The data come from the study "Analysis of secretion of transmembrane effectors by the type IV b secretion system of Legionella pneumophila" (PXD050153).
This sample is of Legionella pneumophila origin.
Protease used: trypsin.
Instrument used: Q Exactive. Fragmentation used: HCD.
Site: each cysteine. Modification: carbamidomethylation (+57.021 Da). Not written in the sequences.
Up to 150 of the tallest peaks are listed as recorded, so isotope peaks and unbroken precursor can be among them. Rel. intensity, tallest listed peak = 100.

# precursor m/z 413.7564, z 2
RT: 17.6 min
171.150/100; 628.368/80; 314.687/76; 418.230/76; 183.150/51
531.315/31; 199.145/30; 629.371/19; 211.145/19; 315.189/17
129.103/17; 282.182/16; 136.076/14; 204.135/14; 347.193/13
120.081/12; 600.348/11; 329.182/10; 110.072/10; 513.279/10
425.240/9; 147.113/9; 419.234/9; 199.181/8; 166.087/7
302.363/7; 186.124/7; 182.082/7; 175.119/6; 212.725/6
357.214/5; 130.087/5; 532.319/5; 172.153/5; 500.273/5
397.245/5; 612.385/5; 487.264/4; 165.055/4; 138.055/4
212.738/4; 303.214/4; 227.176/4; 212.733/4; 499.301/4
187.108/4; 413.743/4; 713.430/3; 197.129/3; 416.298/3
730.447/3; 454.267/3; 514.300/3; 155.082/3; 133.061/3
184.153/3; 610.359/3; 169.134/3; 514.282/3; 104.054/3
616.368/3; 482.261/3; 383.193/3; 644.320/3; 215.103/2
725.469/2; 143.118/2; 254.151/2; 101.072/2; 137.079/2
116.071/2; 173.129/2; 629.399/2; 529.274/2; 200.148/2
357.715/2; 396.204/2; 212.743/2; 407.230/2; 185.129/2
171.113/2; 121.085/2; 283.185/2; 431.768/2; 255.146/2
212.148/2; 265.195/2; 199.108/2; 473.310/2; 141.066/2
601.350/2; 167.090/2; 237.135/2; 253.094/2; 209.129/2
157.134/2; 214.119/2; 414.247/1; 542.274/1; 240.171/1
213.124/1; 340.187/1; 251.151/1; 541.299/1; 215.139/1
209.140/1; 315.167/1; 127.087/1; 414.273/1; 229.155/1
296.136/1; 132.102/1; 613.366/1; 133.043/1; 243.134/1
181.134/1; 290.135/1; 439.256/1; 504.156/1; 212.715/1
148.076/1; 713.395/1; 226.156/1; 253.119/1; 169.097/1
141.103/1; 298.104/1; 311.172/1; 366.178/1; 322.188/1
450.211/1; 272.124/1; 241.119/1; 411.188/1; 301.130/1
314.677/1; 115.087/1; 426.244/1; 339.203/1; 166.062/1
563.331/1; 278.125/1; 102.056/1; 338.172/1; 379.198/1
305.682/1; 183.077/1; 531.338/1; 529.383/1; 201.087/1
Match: VVPIAE(+14.02)GK
Reliability: fairly confident, 90%
Next best: none
Modifications: methylation on E6; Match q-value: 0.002; Protein: Protein HflK (hflK, A0A378K252); Position in protein: 252-259; Species: Legionella pneumophila; Neutral mass: 825.498 Da
What each peak is: 129.103: y(1)-H2O | 130.087: y(1)-NH3 | 147.113: y(1) | 157.134: int(IA-CO) | 169.134: int(VP-CO) | 171.150: a(2) | 172.153: a(2) isotope | 181.134: b(2)-H2O | 183.077: int(E(+14.02)G-H2O) | 183.150: int(PI-CO) | 184.153: int(PI-CO) isotope | 185.129: int(IA) | 186.124: y(2)-H2O | 187.108: y(2)-NH3 | 197.129: int(VP) | 199.145: b(2) | 200.148: b(2) isotope | 201.087: int(E(+14.02)G) | 204.135: y(2) | 211.145: int(PI) | 212.148: int(PI) isotope | 215.103: int(AE(+14.02)) | 272.124: int(AE(+14.02)G) | 282.182: int(PIA) | 283.185: int(PIA) isotope | 305.682: y(6)-H2O++ | 314.687: y(6)++ | 315.189: y(6)++ isotope | 329.182: y(3)-H2O | 347.193: y(3) | 418.230: y(4) | 419.234: y(4) isotope | 425.240: int(PIAE(+14.02)) | 426.244: int(PIAE(+14.02)) isotope | 482.261: int(PIAE(+14.02)G) | 531.315: y(5) | 532.319: y(5) isotope | 610.359: y(6)-H2O | 628.368: y(6) | 629.371: y(6) isotope